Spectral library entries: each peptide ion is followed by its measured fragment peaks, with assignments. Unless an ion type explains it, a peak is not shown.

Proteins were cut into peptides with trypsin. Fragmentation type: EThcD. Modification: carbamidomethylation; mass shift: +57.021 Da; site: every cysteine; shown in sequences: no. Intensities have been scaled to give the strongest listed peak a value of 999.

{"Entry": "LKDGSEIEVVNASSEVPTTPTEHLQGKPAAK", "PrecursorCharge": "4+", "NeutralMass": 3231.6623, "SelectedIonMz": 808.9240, "peaks": [[259.213, 448, "c2"], [374.241, 122, "c3"], [431.262, 541, "c4"], [498.316, 292, "z5"], [518.294, 822, "c5"], [647.338, 155, "c6"], [681.368, 465, "z13^2"], [683.397, 318, "z7"], [760.420, 246, "c7"], [788.427, 488, "y15^2"], [796.479, 265, "z8"], [829.417, 325, "b16^2"], [829.953, 304, "z16^2"], [830.455, 397, "z16^2 iso1"], [837.962, 348, "y16^2"], [889.462, 134, "c8"], [894.475, 441, "z17^2"], [902.482, 161, "y17^2"], [902.986, 197, "y17^2 iso1"], [933.539, 129, "z9"], [934.544, 150, "z9+H"], [937.990, 164, "z18^2"], [1017.023, 242, "z20^2"], [1035.196, 930, "c30^3"], [1082.051, 133, "y21^2"], [1086.557, 195, "c21^2"], [1087.594, 388, "c10"], [1151.075, 422, "c22^2"], [1173.113, 133, "z23^2"], [1173.613, 217, "z23^2 iso1"], [1181.125, 153, "y23^2"], [1201.638, 133, "c11"], [1219.604, 521, "c23^2"], [1237.635, 206, "z24^2"], [1276.148, 345, "c24^2"], [1276.649, 704, "c24^2 iso1"], [1294.178, 161, "z25^2"], [1340.177, 219, "c25^2"], [1358.698, 999, "z26^2"], [1368.687, 389, "c26^2"], [1402.214, 703, "z27^2"], [1446.740, 329, "c14"], [1481.250, 230, "c28^2"], [1488.236, 465, "z29^2"], [1496.247, 558, "y29^2"], [1516.774, 183, "c29^2"], [1517.278, 439, "c29^2 iso1"], [1552.295, 128, "c30^2"], [1552.791, 336, "c30^2 iso1"], [1575.783, 259, "c15"], [1872.954, 288, "c18"]]}
Posterior probability: 99%

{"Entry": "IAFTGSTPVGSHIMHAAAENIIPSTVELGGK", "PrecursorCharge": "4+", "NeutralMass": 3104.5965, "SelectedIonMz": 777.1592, "peaks": [[444.245, 425, "y9^2"], [507.292, 65, "c5"], [594.324, 54, "c6"], [687.380, 63, "z7"], [702.687, 86, "b21^3"], [703.020, 151, "b21^3 iso1"], [740.380, 999, "b22^3"], [772.903, 128, "precursor-NH3^4"], [773.152, 115, "precursor-NH3^4 iso1"], [812.918, 96, "c16^2"], [845.946, 45, "z17^2"], [848.435, 79, "c17^2"], [887.482, 920, "y9"], [891.491, 61, "c9"], [948.473, 123, "c19^2"], [984.547, 87, "z10"], [992.843, 100, "c30^3"], [1005.495, 128, "c20^2"], [1044.545, 50, "y20^2"], [1053.525, 94, "b21^2"], [1054.025, 153, "b21^2 iso1"], [1062.038, 67, "c21^2"], [1062.540, 142, "c21^2 iso1"], [1097.631, 79, "z11"], [1108.564, 60, "z22^2"], [1109.069, 89, "z22^2 iso1"], [1110.067, 302, "b22^2"], [1158.602, 156, "b23^2"], [1172.607, 46, "c12"], [1210.621, 102, "c24^2"], [1211.672, 81, "z12"], [1257.147, 73, "z25^2"], [1261.145, 94, "c25^2"], [1285.687, 42, "c13"], [1300.666, 88, "z26^2"], [1310.680, 126, "c26^2"], [1340.718, 44, "z13"], [1375.199, 164, "c27^2"], [1379.703, 48, "z28^2"], [1380.201, 138, "z28^2 iso1"], [1431.740, 105, "c28^2"], [1460.248, 149, "c29^2"], [1482.791, 47, "z15"], [1483.787, 56, "z15 iso1"], [1488.760, 207, "c30^2"]]}
Posterior probability: 99%